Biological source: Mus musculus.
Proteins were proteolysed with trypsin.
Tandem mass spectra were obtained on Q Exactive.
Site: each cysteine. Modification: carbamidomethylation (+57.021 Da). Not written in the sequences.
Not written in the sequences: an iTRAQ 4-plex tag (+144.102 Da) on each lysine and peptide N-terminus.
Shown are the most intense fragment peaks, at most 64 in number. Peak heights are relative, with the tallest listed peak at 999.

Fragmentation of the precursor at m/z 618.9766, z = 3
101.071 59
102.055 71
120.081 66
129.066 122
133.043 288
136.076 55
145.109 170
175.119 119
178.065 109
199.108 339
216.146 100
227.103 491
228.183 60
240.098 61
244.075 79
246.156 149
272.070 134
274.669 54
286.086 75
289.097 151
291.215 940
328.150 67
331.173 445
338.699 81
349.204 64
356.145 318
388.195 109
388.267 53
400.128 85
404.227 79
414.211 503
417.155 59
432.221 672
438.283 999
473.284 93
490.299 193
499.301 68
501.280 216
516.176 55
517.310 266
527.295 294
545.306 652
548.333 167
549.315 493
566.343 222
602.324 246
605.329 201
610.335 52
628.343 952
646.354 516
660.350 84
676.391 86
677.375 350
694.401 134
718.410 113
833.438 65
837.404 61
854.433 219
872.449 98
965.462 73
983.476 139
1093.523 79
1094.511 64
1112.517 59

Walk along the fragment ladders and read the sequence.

At charge 3+, a precursor m/z of 618.9766 gives a neutral mass of 1853.908 Da.

y series read C-terminus first; origin at water plus a proton (19.018):
y1 291.215: +272.197 = K(+144.10)
y2 438.283: +147.068 = F
y3 566.343: +128.060 = Q
y4 694.401: +128.058 = Q
y5 854.433: +160.032 = C(+57.02)
y6 983.476: +129.043 = E
y7 1112.517: +129.041 = E
From the last y ion up to MH+: 742.40 = a stretch that the mass alone does not identify

b fragments, read from the N-terminus, starting with one proton (1.007):
b1 216.146: +215.139 = A with the terminal +144.10
b2 331.173: +115.027 = D
b3 432.221: +101.048 = T
b4 545.306: +113.085 = L/I
b5 646.354: +101.048 = T
b7 872.449: +226.095 = a gap that could be E + P

b 646.354 plus y 1112.517 differs from the neutral mass plus two protons by 97.05 = P

Sequence matched: ADTLTPEECQQFK (theoretical mass 1853.907 Da). Telling L from I takes more than these masses.

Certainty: near certain
Fragment assignments:
101.071: Imm-Q
102.055: Imm-E
120.081: Imm-F
133.043: Imm-C(cam)
145.109: intact tag
199.108: int(TP)
216.146: b1
227.103: int(PE)
289.097: int(CQ)
291.215: y1
328.150: int(TPE)
331.173: b2
356.145: int(PEE)
404.227: a3
414.211: b3-H2O
417.155: int(CQQ)
432.221: b3
438.283: y2
516.176: int(PEEC)
517.310: a4
527.295: b4-H2O
545.306: b4
548.333: y3-H2O
549.315: y3-NH3
566.343: y3
628.343: b5-H2O
646.354: b5
676.391: y4-H2O
677.375: y4-NH3
694.401: y4
837.404: y5-NH3
854.433: y5
872.449: b7
965.462: y6-H2O
983.476: y6
1094.511: y7-H2O
1112.517: y7